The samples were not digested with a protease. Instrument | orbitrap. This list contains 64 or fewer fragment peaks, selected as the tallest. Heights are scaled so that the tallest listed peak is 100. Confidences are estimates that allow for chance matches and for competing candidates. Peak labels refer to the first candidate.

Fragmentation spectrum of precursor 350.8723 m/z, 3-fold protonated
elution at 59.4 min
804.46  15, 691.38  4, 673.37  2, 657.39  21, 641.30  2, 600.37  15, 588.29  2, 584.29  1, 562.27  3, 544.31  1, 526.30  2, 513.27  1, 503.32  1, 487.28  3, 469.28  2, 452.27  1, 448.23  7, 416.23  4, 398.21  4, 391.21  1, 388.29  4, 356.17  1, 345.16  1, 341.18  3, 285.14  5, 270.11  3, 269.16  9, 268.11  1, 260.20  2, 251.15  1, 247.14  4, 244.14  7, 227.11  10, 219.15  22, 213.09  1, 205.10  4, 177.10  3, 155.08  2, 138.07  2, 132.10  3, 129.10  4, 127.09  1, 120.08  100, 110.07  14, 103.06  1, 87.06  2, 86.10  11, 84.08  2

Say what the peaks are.
- y1, 132.10
- y2, 260.20
- y3, 388.29
- y4, 503.32
- y5, 600.37
- y6, 657.39
- y7, 804.46
- y8++, 452.27
- b2, 247.14
- a2, 219.15
- internal-GP-CO, 127.09
- internal-GP, 155.08
- internal-FG-CO, 177.10
- internal-FG, 205.10
- internal-PD, 213.09
- internal-GPD, 270.11
- internal-PDK, 341.18
- internal-GPDK, 398.21
- internal-PDKK, 469.28
- K-NH3 immonium, 84.08
- L/I immonium, 86.10
- F immonium, 120.08

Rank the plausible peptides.
FVFGPDKKL
Confidence: confident, 99%
Could also be: none
Further peaks fit a co-eluting peptide: SRFGNAFHL (3+), giving b2 244.14, y2 269.16, b3 391.21, y3 416.23, b4 448.23, b5 562.27